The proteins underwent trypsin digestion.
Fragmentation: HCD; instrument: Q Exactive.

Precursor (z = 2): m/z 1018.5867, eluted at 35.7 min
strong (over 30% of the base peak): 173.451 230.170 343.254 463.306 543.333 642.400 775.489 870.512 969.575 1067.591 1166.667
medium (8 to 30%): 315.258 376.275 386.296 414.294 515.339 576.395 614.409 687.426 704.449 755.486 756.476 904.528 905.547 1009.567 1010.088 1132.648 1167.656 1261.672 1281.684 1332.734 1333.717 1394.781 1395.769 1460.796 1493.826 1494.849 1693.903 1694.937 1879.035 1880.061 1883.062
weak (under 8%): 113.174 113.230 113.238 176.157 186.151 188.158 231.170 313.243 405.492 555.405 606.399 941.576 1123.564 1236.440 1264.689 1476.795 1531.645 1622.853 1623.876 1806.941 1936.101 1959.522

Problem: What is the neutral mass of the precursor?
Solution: Applying (m/z − 1.00728) × 2 yields 2035.159 Da.

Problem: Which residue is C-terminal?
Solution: Lysine [K].

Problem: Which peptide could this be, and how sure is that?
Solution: (+229.16)-LAEVLDVYEAQLSK(+229.16)
Reliability: 99%

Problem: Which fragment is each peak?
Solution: 230.170 [cleaved tag], 315.258 [a1], 343.254 [b1], 376.275 [y1], 386.296 [a2], 414.294 [b2], 463.306 [y2], 515.339 [a3], 543.333 [b3], 576.395 [y3], 614.409 [a4], 642.400 [b4], 687.426 [y4-NH3], 704.449 [y4], 755.486 [b5], 775.489 [y5], 870.512 [b6], 904.528 [y6], 969.575 [b7], 1009.567 [precursor-H2O 2+], 1010.088 [precursor-NH3 2+], 1067.591 [y7], 1132.648 [b8], 1166.667 [y8], 1261.672 [b9], 1281.684 [y9], 1332.734 [b10], 1394.781 [y10], 1460.796 [b11], 1476.795 [y11-NH3], 1493.826 [y11], 1622.853 [y12], 1693.903 [y13]

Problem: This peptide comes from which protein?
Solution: Glutathione S-transferase F10 (GSTF10, P42761), residues 139 to 152 (other genes whose proteins hold it: 1).

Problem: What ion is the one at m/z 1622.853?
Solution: For m/z 1622.853, the assignment is y12: the last 12 residues (EVLDVYEAQLSK), charge 1+.

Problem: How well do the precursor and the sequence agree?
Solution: We calculate m/z 1018.5876, so the error is -0.9 ppm.

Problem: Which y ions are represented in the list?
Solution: y1, y2, y3, y4, y5, y6, y7, y8, y9, y10, y11, y12 and y13.